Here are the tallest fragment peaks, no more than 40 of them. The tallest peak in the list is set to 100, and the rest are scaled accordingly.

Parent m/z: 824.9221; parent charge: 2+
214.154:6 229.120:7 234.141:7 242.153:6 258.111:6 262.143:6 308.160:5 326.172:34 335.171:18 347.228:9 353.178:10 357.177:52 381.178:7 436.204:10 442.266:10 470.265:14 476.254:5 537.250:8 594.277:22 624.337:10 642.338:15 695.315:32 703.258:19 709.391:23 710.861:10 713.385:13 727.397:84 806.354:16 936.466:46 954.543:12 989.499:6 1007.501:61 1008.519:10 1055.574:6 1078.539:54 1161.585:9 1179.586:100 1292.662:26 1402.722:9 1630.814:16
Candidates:
1. VEQITAALQTGTSSDK, firm
Chemical formula: C68H117N19O28 | Calculated mass: 1647.8315 Da | Precursor error: -1.1 ppm | Bond coverage: 11 of 15 | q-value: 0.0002 | Measured neutral mass: 1647.830 Da
Annotated peaks:
214.154 6 ?
229.120 7 b2
234.141 7 ?
242.153 6 ?
258.111 6 EQ internal
262.143 6 y2
308.160 5 ?
326.172 34 ?
335.171 18 ?
347.228 9 ?
353.178 10 ?
357.177 52 b3
381.178 7 ?
436.204 10 y4
442.266 10 a4
470.265 14 b4
476.254 5 ?
537.250 8 y5
594.277 22 y6
624.337 10 b6-18
642.338 15 b6
695.315 32 y7
703.258 19 ?
709.391 23 ?
710.861 10 y14^2+
713.385 13 b7
727.397 84 ?
806.354 16 y8-17
936.466 46 y9
954.543 12 b9
989.499 6 y10-18
1007.501 61 y10
1008.519 10 ?
1055.574 6 b10
1078.539 54 y11
1161.585 9 y12-18
1179.586 100 y12
1292.662 26 y13
1402.722 9 y14-18
1630.814 16 ?

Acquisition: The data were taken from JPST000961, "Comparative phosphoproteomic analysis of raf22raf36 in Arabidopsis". Sample: Arabidopsis thaliana. Phosphopeptide-enriched protein digests from Arabidopsis plants analysed by LC-MS/MS on a TripleTOF 5600. The sample was digested using trypsin. Mass spectrometer used: TripleTOF 5600.